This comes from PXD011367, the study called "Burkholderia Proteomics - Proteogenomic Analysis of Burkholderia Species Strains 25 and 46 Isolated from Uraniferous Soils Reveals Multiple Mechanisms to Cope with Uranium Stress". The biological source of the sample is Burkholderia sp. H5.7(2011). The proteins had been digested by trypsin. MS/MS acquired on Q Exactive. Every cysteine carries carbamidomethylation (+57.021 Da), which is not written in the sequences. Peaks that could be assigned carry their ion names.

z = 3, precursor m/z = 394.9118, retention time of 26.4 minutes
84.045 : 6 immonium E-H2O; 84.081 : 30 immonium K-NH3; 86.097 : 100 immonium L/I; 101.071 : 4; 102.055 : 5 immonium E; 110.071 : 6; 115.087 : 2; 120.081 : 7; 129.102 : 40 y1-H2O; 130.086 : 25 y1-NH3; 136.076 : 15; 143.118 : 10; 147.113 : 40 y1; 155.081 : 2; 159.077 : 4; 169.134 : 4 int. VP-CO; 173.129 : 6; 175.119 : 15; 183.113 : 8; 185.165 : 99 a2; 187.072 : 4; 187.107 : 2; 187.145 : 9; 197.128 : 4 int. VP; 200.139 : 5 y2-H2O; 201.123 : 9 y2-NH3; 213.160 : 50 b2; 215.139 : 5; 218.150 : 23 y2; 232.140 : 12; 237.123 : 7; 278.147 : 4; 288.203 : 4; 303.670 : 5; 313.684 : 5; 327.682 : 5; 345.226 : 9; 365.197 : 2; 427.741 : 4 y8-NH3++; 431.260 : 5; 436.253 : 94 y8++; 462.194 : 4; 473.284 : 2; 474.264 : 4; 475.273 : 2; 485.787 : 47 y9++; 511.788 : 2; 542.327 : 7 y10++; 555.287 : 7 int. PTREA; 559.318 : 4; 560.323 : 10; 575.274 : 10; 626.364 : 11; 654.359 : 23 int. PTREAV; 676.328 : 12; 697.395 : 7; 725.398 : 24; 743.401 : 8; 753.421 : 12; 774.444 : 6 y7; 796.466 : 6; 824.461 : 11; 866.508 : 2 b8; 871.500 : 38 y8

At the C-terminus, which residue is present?
K (lysine).

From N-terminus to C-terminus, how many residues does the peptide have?
11 amino acid residues.

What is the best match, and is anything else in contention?
1. VLVPTREAVAK | 0.99